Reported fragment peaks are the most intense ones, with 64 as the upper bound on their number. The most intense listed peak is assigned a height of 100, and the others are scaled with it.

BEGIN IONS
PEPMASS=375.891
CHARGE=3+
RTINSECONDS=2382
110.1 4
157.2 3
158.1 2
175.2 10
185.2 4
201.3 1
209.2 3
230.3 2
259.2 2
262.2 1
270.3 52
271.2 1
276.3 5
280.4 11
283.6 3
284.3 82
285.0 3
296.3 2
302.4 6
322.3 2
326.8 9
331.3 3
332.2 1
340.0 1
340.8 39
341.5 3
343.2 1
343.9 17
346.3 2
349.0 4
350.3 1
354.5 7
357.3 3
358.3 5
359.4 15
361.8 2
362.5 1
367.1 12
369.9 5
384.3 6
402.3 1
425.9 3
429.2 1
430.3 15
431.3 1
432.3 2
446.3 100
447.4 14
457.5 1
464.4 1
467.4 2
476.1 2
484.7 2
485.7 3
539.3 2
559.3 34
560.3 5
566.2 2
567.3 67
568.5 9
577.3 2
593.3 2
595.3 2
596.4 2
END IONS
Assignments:
| m/z | ion |
|---|---|
| 110.1 | H immonium |
| 157.2 | y1-H2O |
| 175.2 | y1 |
| 276.3 | y2 |
| 280.4 | y5++ |
| 284.3 | b3++ |
| 331.3 | a1 |
| 340.8 | b4++ |
| 357.3 | y3-H2O |
| 358.3 | y3-NH3 |
| 384.3 | y7++ |
| 425.9 | b6++ |
| 430.3 | b2 |
| 431.3 | b2 M+1 |
| 446.3 | y4 |
| 447.4 | y4 M+1 |
| 539.3 | a3 |
| 559.3 | y5 |
| 560.3 | y5 M+1 |
| 567.3 | b3 |
| 568.5 | b3 M+1 |
Rank 1: (tmt)-EAHIAVTR
Certainty: high
Alternative assignments: -
Chemical formula: C46[13C]4H85N14[15N]O14 | Cleavages seen: 6 of 7 | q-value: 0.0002 | Protein: Exocyst complex component Sec3 PIP2-binding N-terminal domain-containing protein (PAPYR_2571, A0ABQ8US07) | Residues: 117-124 | Measured neutral mass: 1124.651 Da | Residues whose order the peaks leave open: A5-V6

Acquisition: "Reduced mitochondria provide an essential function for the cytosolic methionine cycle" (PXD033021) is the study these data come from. Organism of origin: Paratrimastix pyriformis. Conditions of this sample: material: cells; tmt channels: differential centrifugation subcellular fractions (LOPIT). The sample was digested using trypsin. Acquisition details: instrument Orbitrap Fusion, fragmentation CID. Fragment tolerance: 0.5 m/z.